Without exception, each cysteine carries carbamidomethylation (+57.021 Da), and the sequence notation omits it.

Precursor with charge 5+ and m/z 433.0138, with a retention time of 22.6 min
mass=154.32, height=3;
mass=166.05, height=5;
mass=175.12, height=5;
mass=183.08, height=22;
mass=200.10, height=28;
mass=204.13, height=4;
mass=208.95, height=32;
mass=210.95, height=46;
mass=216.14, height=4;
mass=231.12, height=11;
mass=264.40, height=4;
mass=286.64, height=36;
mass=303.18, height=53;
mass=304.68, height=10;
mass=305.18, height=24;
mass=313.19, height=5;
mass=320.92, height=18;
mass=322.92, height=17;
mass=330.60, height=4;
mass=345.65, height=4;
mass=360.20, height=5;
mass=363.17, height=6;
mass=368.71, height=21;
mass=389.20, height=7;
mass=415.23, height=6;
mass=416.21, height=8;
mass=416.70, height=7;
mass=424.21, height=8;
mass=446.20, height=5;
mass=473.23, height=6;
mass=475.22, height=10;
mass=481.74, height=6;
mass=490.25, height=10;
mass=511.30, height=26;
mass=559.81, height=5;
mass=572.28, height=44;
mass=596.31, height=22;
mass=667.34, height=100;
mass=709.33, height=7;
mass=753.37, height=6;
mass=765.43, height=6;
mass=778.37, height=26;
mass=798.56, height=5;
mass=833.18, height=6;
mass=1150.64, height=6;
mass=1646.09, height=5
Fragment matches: y1 at 175.12 | y5^2 at 286.64 | y2 at 303.18 | b5^2 at 304.68 | b6-NH3^2 at 360.20 | b6^2 at 368.71 | y4 at 475.22 | b8-NH3^2 at 481.74 | b8^2 at 490.25 | b4 at 511.30 | y5 at 572.28 | y6 at 709.33
Likeliest peptide: RKPEPQQDEESKHPGDQR
Assignment confidence: 0.99
Chemical formula: C88H141N31O33; Precursor error: +0.8 ppm; Bond coverage: 9 of 17; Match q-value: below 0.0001; From protein: Ubiquitin carboxyl-terminal hydrolase 36 (Usp36, B1AQJ2); Precursor neutral mass: 2160.033 Da

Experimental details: This one is from Mus musculus. Sample conditions: strain: LLCsr; tumor type: lung cancer; extract: membrane-enriched fraction. The proteins underwent trypsin digestion. MS2 spectra: HCD, acquired on Q Exactive.